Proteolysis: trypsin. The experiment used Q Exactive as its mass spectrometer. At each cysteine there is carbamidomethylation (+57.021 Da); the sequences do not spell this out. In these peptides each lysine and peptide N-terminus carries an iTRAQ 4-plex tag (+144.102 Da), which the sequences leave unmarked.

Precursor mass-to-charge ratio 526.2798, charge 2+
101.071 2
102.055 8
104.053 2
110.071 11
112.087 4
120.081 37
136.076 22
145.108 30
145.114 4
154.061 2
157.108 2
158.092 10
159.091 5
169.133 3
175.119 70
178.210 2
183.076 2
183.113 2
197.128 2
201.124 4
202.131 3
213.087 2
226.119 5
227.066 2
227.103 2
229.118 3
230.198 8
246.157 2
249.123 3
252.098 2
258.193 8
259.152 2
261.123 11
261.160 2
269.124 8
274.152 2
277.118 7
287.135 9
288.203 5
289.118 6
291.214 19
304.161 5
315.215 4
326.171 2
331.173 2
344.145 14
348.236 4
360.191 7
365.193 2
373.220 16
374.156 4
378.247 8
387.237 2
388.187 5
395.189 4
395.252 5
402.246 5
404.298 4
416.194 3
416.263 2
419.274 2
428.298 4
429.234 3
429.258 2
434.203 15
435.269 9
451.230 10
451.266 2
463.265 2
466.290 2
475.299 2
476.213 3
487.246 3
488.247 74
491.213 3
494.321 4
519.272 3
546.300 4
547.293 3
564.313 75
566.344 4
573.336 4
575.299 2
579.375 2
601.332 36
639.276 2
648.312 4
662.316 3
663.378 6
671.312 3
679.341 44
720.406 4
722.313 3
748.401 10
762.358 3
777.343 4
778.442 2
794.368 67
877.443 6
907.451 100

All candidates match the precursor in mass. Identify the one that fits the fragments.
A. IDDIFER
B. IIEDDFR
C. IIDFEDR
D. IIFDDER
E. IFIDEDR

Candidate A.

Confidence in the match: very likely
Other possibilities: IDDLFER - long shot
Fragment ions, assuming the first:
102.055: E immonium
112.087: R-NH3 immonium
120.081: F immonium
145.108: tag ion
157.108: y1-H2O+
158.092: y1-NH3+
175.119: y1+
201.124: int(DI-CO)
229.118: int(DI)
230.198: a1+
249.123: int(FE-CO)
258.193: b1+
261.160: int(IF)
277.118: int(FE)
287.135: y2-NH3+
304.161: y2+
331.173: y5-H2O++
344.145: int(DDI)
373.220: b2+
434.203: y3-NH3+
451.230: y3+
488.247: b3+
491.213: int(DDIF)
546.300: y4-H2O+
547.293: y4-NH3+
564.313: y4+
573.336: a4+
601.332: b4+
662.316: y5-NH3+
679.341: y5+
720.406: a5+
748.401: b5+
777.343: y6-NH3+
794.368: y6+
877.443: b6+